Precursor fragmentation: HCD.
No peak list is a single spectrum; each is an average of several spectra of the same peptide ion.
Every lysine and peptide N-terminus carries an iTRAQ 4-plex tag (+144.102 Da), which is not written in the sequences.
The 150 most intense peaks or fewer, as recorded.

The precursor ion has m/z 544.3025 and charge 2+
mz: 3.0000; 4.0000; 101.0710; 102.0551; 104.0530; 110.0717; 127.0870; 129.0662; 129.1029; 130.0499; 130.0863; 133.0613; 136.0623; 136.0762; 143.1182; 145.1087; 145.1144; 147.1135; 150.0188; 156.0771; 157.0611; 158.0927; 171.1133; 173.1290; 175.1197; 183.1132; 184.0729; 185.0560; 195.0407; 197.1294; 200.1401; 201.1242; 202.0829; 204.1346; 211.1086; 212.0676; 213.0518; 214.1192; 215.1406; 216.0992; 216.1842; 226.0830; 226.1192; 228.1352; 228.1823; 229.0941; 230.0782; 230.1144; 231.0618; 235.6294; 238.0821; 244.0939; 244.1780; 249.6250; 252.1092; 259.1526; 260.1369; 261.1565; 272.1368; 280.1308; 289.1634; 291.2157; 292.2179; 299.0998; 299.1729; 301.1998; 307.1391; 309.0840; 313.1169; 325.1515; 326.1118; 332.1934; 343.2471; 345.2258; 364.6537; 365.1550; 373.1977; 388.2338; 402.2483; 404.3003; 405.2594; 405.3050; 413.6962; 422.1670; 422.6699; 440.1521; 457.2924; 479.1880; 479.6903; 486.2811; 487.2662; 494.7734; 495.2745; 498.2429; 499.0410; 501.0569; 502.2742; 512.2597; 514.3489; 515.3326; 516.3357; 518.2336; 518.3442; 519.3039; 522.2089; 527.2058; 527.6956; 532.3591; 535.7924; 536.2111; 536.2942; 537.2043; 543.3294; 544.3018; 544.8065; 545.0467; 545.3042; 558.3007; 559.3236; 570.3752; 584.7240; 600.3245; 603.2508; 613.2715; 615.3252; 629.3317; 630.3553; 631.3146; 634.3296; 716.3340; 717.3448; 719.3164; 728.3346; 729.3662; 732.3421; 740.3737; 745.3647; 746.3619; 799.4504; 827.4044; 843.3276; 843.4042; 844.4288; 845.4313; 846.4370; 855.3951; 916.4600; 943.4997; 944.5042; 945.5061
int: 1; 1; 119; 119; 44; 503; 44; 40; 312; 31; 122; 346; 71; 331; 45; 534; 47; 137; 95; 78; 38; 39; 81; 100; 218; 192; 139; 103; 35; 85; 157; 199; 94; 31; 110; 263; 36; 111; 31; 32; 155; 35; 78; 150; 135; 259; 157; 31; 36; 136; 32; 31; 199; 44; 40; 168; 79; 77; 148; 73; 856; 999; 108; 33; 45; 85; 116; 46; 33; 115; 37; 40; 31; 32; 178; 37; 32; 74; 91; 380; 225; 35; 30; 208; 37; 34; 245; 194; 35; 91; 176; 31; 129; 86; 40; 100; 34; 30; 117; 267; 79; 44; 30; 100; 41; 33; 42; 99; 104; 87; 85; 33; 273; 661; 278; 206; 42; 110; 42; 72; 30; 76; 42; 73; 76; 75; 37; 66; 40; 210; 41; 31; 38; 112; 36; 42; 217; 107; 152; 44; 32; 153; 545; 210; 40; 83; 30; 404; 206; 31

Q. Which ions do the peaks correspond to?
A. 289.1634 (y2), 544.3018 (parent^2+), 844.4288 (y7), 145.1087 (intact tag), 544.8065 (parent^2+ isotope), 457.2924 (b3), 175.1197 (y1), 745.3647 (y6), 845.4313 (y7 isotope), 244.1780 (b1), 216.1842 (a1), 799.4504 (b6), 272.1368 (y2-NH3), 746.3619 (y6 isotope), 535.7924 (parent-NH3^2+), 536.2942 (parent-NH3^2+ isotope), 570.3752 (b4), 631.3146 (y5), 518.2336 (y4), 827.4044 (y7-NH3), 545.3042 (parent^2+ 2nd isotope), 846.4370 (y7 2nd isotope), 158.0927 (y1-NH3), 728.3346 (y6-NH3), 343.2471 (b2)

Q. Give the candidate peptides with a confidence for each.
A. VVNINDNR (confidence 99%)

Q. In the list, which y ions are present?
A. y1, y2, y4, y5, y6 and y7.

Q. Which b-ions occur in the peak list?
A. b1, b2, b3, b4 and b6.

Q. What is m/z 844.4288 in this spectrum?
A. m/z 844.4288: y7, the last 7 residues (VNINDNR), charge 1+.